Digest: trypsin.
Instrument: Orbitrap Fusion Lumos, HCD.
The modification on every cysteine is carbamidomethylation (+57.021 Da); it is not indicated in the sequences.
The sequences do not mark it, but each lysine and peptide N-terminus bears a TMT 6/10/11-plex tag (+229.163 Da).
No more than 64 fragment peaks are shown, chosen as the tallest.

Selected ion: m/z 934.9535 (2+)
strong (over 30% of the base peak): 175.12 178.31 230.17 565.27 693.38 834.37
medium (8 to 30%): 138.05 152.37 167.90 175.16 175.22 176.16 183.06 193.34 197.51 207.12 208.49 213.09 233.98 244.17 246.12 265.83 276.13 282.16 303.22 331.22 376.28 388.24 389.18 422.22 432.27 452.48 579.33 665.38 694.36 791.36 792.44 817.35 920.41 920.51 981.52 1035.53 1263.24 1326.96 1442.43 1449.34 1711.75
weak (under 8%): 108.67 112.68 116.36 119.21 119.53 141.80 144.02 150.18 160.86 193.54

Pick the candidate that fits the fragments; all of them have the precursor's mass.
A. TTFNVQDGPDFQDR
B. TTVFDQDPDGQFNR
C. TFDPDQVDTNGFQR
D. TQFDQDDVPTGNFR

Option: A; peptide: TTFNVQDGPDFQDR. How many b and y ions does each candidate match? 10 for A, 3 for B, 2 for C and 2 for D.

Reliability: 0.99
Fragment annotation:
- 834.37: y7
- 565.27: y4
- 175.12: y1
- 230.17: intact tag
- 693.38: b4
- 331.22: b1
- 1035.53: b7
- 432.27: b2
- 579.33: b3
- 303.22: a1
- 213.09: PD internal
- 792.44: b5
- 665.38: a4
- 817.35: y7-NH3
- 276.13: FQ internal
- 920.51: b6